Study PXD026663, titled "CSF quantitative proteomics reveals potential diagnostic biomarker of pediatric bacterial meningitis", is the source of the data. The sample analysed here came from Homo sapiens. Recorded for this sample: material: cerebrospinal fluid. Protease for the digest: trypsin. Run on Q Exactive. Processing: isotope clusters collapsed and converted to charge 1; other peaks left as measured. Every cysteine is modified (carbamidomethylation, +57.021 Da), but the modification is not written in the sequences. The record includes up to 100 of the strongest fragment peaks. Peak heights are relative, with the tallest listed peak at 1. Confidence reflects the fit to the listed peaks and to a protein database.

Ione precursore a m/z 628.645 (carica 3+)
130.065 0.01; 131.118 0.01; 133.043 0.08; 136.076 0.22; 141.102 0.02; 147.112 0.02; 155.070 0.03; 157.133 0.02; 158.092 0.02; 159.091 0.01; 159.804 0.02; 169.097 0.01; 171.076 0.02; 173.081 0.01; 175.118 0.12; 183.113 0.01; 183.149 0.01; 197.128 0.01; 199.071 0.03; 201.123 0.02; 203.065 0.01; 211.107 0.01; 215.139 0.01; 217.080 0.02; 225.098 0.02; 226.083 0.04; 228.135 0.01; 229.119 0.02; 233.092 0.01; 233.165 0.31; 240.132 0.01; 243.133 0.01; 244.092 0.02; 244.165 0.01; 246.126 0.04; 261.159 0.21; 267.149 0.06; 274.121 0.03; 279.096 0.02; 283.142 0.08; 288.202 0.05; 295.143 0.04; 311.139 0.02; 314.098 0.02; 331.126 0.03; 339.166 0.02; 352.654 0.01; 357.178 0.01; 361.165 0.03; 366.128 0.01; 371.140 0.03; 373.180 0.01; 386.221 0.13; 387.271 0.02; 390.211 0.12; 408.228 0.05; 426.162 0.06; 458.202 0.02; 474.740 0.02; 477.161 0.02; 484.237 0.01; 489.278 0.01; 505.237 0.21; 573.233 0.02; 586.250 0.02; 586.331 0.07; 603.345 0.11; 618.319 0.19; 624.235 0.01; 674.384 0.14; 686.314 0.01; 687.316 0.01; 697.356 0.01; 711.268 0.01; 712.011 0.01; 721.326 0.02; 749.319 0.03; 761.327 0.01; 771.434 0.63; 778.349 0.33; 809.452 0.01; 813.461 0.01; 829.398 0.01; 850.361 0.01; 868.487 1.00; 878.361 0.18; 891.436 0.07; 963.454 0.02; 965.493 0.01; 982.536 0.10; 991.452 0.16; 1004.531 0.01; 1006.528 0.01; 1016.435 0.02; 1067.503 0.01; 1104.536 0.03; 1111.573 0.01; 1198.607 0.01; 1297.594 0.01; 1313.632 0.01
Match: IFFYDSENPPASEVLR, 0.99
PTMs: none
Chemical formula: C87H126N20O27
Calculated mass: 1882.9101 Da
Share of listed intensity explained: 62%
Bond coverage: 13 of 15
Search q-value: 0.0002
From protein: Serum paraoxonase/arylesterase 1 (PON1, P27169)
Protein positions: 291-306
Neutral mass: 1882.913 Da
Order not shown by the fragments: I1-F2, S12-E13
Interpreted peaks: Y immonium 136.076 | internal PA-CO 141.102 | y1-NH3 158.092 | internal PA 169.097 | y1 175.118 | internal SE-H2O 199.071 | internal EV-CO 201.123 | internal DS 203.065 | internal EV-H2O 211.107 | internal SE 217.080 | internal EN-H2O 226.083 | internal EV 229.119 | a2 233.165 | internal EN 244.092 | b2 261.159 | internal FF-CO 267.149 | internal YD 279.096 | internal FY-CO 283.142 | y2 288.202 | internal FF 295.143 | internal FY 311.139 | internal SEN 331.126 | internal YDS 366.128 | y7++ 386.221 | y3 387.271 | b3 408.228 | internal FYD 426.162 | internal PASEV 484.237 | internal FFYD 573.233 | y5 603.345 | y6 674.384 | b5 686.314 | y7 771.434 | y8 868.487 | y9 982.536 | b8 1016.435 | y10 1111.573 | y11 1198.607 | y12 1313.632